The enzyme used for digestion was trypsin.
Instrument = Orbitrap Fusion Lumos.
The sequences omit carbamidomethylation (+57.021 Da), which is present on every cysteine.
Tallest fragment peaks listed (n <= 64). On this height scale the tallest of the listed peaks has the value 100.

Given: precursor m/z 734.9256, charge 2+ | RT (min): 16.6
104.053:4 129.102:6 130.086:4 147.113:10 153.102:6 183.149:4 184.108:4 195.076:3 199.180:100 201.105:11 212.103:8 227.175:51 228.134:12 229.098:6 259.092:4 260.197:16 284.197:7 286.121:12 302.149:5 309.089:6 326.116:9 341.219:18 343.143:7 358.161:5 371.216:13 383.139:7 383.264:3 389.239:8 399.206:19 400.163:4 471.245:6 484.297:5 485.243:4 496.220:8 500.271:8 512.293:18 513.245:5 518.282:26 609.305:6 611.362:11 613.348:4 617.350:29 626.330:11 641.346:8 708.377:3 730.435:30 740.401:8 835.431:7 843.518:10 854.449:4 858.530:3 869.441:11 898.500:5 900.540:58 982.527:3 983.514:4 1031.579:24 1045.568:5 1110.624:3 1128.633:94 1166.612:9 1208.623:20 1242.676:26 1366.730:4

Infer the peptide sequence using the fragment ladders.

The precursor appears at m/z 734.9256 with charge 2+; its neutral mass is 1467.837 Da.

y fragments, read from the C-terminus, starting with one water and one proton (19.018):
y1 147.113: +128.095 = K
y2 260.197: +113.084 = L/I
y3 389.239: +129.042 = E
y4 518.282: +129.043 = E
y5 617.350: +99.068 = V
y6 730.435: +113.085 = L/I
y7 843.518: +113.083 = L/I
y8 900.540: +57.022 = G
y9 1031.579: +131.039 = M
y10 1128.633: +97.054 = P
y11 1242.676: +114.043 = N
Last y -> MH+ (whole peptide): 226.17 = a mass that would fit L/I + L/I

Series: b; read from: N-terminus; start: a proton (1.007):
b2 227.175: +226.168 = a mass that would fit L/I + L/I
b3 341.219: +114.044 = N
b? 626.330: +285.111 = an unresolved gap

Putting the steps together: <gap 226.168>NPMGLLVEELK. This is not a full sequence. Read L as L or I.

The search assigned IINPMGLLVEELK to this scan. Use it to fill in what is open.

II accounts for the 226.168 gap (calc. 226.168).
Peptide mass: 1467.837 Da (calculated).

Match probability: 0.99
Fragment ions: 104.053 (immonium M) | 129.102 (y1-H2O) | 130.086 (y1-NH3) | 147.113 (y1) | 184.108 (int. NP-CO) | 199.180 (a2) | 201.105 (int. PM-CO) | 212.103 (int. NP) | 227.175 (b2) | 228.134 (int. IN) | 229.098 (int. PM) | 259.092 (int. EE) | 260.197 (y2) | 284.197 (int. GLL) | 286.121 (int. PMG) | 341.219 (b3) | 343.143 (int. NPM) | 358.161 (int. VEE) | 383.264 (int. GLLV) | 389.239 (y3) | 399.206 (int. PMGL) | 400.163 (int. NPMG) | 471.245 (int. LVEE) | 500.271 (y4-H2O) | 512.293 (int. PMGLL) | 518.282 (y4) | 609.305 (b6-NH3) | 611.362 (int. PMGLLV) | 617.350 (y5) | 626.330 (b6) | 730.435 (y6) | 843.518 (y7) | 900.540 (y8) | 1031.579 (y9) | 1110.624 (y10-H2O) | 1128.633 (y10) | 1242.676 (y11)